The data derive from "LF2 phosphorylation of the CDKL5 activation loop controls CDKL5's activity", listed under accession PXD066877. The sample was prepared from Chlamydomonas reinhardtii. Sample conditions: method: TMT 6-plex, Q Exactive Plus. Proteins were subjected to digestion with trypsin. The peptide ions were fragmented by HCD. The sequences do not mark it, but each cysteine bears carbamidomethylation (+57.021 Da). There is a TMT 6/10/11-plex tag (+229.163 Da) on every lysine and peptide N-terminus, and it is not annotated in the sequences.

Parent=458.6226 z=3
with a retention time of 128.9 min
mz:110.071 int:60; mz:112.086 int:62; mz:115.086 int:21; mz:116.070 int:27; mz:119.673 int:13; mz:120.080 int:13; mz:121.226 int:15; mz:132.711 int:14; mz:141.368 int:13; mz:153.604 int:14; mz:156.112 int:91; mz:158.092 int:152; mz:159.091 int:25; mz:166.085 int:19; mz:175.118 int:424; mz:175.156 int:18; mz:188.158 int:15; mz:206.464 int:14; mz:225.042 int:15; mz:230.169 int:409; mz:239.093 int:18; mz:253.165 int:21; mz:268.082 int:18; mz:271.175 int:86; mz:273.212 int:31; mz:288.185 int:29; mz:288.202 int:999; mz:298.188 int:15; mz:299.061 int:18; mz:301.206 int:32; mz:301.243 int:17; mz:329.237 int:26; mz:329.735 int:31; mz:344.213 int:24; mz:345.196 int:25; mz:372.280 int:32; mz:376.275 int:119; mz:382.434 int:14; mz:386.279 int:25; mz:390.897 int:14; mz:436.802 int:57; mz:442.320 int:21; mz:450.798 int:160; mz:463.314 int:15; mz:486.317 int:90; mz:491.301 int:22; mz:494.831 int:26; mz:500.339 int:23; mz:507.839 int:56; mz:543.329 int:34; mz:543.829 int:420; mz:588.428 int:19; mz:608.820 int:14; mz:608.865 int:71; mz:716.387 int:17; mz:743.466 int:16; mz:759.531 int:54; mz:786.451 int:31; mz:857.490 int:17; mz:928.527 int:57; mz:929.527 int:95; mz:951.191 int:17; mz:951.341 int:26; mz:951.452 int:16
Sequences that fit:
1. AKLEADLR (secure, 99%)
Theoretical neutral mass: 1372.8444 Da; Explained intensity: 67%; Protein: Tektin (CHLREDRAFT_24358, A8J8F6); Protein positions: 189-196; Species: Chlamydomonas reinhardtii; Neutral mass: 1372.846 Da
Marked peaks: 175.118 = y1, 288.202 = y2, 716.387 = y6, 301.206 = b1, 329.735 = b2²⁺, 386.279 = b3²⁺, 450.798 = b4²⁺, 486.317 = b5²⁺, 543.829 = b6²⁺, 158.092 = y1-NH3, 271.175 = y2-NH3, 273.212 = a1, 112.086 = imm(R-NH3), 230.169 = cleaved tag